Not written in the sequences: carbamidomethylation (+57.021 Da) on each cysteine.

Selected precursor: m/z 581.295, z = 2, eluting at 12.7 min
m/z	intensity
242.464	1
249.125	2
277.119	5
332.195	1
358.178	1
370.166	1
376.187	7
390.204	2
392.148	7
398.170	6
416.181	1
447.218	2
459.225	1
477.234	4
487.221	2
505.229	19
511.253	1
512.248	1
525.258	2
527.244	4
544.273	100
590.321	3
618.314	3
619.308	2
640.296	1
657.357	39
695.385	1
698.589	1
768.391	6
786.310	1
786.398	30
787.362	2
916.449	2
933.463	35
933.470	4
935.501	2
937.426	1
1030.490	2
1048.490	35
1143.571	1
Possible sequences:
  DLFELAKDGPG (very weak, 30%)
Precursor neutral mass: 1160.575 Da
Marked peaks: 544.27 (y6); 657.36 (y7); 786.40 (y8); 933.47 (y9); 376.19 (b3); 505.23 (b4); 618.31 (b5); 527.24 (y6-17); 768.39 (y8-18); 916.45 (y9-17); 358.18 (b3-18); 487.22 (b4-18); 477.23 (a4); 590.32 (a5); 249.13 (int. FE-28); 277.12 (int. FE); 390.20 (int. LFE)

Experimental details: Sample: Homo sapiens. Protease used: trypsin. Acquisition: CID on timsTOF Pro.